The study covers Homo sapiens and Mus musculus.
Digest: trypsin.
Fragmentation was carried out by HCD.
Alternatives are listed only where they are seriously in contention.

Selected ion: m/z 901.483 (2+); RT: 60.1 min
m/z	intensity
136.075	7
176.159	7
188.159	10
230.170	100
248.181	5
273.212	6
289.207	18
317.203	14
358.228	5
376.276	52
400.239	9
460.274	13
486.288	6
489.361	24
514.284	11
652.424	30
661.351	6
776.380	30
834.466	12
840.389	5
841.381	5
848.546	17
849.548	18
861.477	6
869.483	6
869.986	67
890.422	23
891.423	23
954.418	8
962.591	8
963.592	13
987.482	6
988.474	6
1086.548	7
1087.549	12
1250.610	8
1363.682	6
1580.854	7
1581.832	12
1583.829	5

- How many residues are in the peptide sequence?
  The peptide has 11 residues.

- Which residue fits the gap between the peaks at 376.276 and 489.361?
  The separation is 113.085, consistent with leucine or isoleucine (L/I) at residue mass 113.084.

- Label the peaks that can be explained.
  y1 +K[TMT6plex] = 376.276 | y2 +L = 489.361 | y3 +Y = 652.424 | y5 +PV = 848.546 | y6 +N = 962.591 | b1 +[TMT6plex]-S = 317.203 | b6 = 954.418 | y9-NH3++ = 661.351 | b2-CH4SO = 400.239 | b3-CH4SO = 514.284 | b5-CH4SO = 776.380 | b6-CH4SO = 890.422 | b7-CH4SO = 987.482 | b8-CH4SO = 1086.548 | a1 = 289.207 | parent-CH4SO++ = 869.483 | imm. Y = 136.075 | tag ion = 230.170 | y5 isotope = 849.548 | b6-CH4SO isotope = 891.423

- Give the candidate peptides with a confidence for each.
  [TMT6plex]-SM[Oxidation]NFDNPVYLK[TMT6plex]
Chance of being right: 99%

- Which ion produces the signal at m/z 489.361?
  The signal at m/z 489.361 is annotated y2: the last 2 residues (LK), charge 1+.